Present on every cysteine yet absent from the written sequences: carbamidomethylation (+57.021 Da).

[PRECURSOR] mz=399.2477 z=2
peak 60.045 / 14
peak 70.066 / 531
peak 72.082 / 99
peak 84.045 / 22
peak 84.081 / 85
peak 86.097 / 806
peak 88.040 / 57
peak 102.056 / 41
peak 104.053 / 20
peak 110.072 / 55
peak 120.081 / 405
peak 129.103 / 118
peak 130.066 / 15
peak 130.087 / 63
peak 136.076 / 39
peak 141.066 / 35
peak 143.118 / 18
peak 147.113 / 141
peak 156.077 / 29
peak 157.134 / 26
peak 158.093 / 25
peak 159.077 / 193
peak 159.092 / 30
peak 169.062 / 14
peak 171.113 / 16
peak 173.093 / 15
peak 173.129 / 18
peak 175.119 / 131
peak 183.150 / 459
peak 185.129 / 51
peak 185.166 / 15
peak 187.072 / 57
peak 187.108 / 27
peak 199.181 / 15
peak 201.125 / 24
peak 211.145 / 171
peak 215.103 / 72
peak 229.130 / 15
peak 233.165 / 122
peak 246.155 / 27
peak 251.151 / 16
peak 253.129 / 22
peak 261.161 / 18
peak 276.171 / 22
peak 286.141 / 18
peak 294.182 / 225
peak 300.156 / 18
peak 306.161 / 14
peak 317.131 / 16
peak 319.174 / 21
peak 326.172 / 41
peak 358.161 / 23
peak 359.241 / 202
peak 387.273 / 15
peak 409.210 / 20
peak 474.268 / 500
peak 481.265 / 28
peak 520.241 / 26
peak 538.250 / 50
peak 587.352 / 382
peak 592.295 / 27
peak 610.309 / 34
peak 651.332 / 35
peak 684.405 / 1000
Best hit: LPIDIAR
How sure: 0.95
Close rivals: LPIDLAR [0.05]
Modifications: none; Formula: C36H64N10O10; Theoretical neutral mass: 796.4807 Da; Intensity explained: 68%; Precursor neutral mass: 796.481 Da; Order taken from the database: none
Peaks accounted for for the leading candidate:
- 175.12: y1
- 246.16: y2
- 359.24: y3
- 474.27: y4
- 587.35: y5
- 294.18: y5 2+
- 684.41: y6
- 211.15: b2
- 158.09: y1-NH3
- 229.13: y2-NH3
- 183.15: a2
- 157.13: int IA-CO
- 185.13: int IA
- 300.16: int DIA
- 326.17: int PID
- 70.07: immonium P
- 86.10: immonium L/I
- 88.04: immonium D

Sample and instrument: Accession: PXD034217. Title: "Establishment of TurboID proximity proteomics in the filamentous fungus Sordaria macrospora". Species: Sordaria macrospora. The study establishes TurboID-based proximity labeling (BioID) in the filamentous fungus Sordaria macrospora, using the STRIPAK complex interactor SCI1 as bait. Four biological replicates of a deletion strain complemented with SCI1-TurboID and four of a control strain expressing free TurboID were biotin-boosted, and biotinylated proteins were affinity-enriched and quantified label-free. Recorded for this sample: material: mycelium; medium: Sordaria Westergaard's medium with 50 nM biotin and 40 mg/L arginine; time: 4 days growth; treatment: biotin boost 10 µM, 30 min; extract: biotin affinity purification (Strep-Tactin). Digestion: trypsin. MS instrument: Q Exactive HF. These are deconvoluted peaks, so an ion of higher charge, the precursor included, can appear at its 1+ m/z.